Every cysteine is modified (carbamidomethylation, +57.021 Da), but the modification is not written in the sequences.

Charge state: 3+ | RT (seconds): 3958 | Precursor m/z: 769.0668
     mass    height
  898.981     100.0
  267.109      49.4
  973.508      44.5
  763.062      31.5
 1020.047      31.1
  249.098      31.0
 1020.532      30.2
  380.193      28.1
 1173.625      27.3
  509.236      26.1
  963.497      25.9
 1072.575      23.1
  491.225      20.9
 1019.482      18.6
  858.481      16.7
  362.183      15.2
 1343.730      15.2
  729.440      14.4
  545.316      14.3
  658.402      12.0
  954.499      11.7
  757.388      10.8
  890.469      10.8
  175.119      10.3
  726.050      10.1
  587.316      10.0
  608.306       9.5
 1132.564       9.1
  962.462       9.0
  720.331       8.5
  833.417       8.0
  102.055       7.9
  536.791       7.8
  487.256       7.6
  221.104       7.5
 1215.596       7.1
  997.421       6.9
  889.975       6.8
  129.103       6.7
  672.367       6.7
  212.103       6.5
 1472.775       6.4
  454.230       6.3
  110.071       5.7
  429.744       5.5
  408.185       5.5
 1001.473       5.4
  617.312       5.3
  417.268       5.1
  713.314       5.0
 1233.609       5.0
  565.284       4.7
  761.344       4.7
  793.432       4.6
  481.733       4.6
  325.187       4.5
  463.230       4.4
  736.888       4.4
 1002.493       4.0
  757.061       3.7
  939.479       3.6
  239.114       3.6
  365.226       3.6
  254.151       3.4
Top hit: EHLEPNLEGLTVDEAIQNKR
P(correct): 99%
PTMs: none
Share of listed intensity explained: 88%
Bond coverage: 16 of 19
Measured neutral mass: 2304.179 Da
Residues whose order the peaks leave open: P5-N6, Q17-K19
Fragment ions:
a1	102.055
H immonium	110.071
y1	175.119
int(PN)	212.103
a2	239.114
b2-H2O	249.098
b2	267.109
int(PNL)	325.187
b3-H2O	362.183
y6(2+)	365.226
b3	380.193
y7(2+)	429.744
int(LEPN)	454.230
b8(2+)	481.733
y8(2+)	487.256
b4-H2O	491.225
b4	509.236
y9(2+)	536.791
y4	545.316
y10(2+)	587.316
b11-H2O(2+)	608.306
b11(2+)	617.312
y5	658.402
y12(2+)	672.367
b6	720.331
y19(3+)	726.050
y6	729.440
y13(2+)	736.888
prec-H2O(3+)	763.062
y14(2+)	793.432
b7	833.417
y7	858.481
y16-H2O(2+)	889.975
y16-NH3(2+)	890.469
y16(2+)	898.981
y17-H2O(2+)	954.499
b8	962.462
y17(2+)	963.497
y8	973.508
b9-H2O	1001.473
b9	1019.482
y18(2+)	1020.047
y9	1072.575
b10	1132.564
y10	1173.625
b11-H2O	1215.596
b11	1233.609
y12	1343.730
y13	1472.775

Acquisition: Digestion: trypsin. Instrument = Orbitrap Exploris 480; fragmentation = HCD.